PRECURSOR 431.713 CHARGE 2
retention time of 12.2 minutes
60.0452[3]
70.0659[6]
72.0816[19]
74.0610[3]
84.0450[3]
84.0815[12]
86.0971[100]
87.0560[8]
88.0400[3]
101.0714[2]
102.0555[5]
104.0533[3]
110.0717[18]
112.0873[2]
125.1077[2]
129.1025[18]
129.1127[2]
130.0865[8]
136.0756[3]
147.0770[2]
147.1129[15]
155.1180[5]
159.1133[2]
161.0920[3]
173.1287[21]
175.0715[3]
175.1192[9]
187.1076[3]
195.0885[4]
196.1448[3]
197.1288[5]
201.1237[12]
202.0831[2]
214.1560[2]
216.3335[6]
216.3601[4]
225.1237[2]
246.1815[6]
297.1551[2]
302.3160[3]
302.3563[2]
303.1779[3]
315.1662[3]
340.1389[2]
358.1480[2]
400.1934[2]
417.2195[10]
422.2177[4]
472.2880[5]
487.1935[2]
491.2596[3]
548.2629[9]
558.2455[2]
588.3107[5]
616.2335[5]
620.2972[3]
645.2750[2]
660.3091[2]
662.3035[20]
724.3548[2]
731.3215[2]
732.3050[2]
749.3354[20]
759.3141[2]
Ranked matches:
1. LSNMNQR: possible
2. ISNMNQR: possible
These differ only by I and L, which have the same mass.
Observed mass: 861.411 Da
Fragment matches (top candidate): Imm-L/I = 86.0971; a2 = 173.1287; y5 = 662.3035; y6 = 749.3354; b2 = 201.1237; y3 = 417.2195; y1 = 175.1192; y4 = 548.2629; Imm-N = 87.0560; Imm-M = 104.0533; b3 = 315.1662; y2 = 303.1779; Imm-Q-NH3 = 84.0450; Imm-S = 60.0452; y3-NH3 = 400.1934; y6-NH3 = 732.3050; int(SN) = 202.0831; y5-NH3 = 645.2750; y6-H2O = 731.3215; Imm-Q = 101.0714; Imm-R = 129.1127; b3-H2O = 297.1551; Imm-R-NH3 = 112.0873

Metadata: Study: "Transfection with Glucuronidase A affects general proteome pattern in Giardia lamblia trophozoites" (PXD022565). This sample is of Giardia duodenalis assemblage B origin. Sample details: strain: WBC6; material: trophozoites; genotype: wild type (untransfected); medium: modified TYI-S-33. The proteins had been digested by trypsin. The fragmentation method was HCD, and the measurements were made on Q Exactive HF.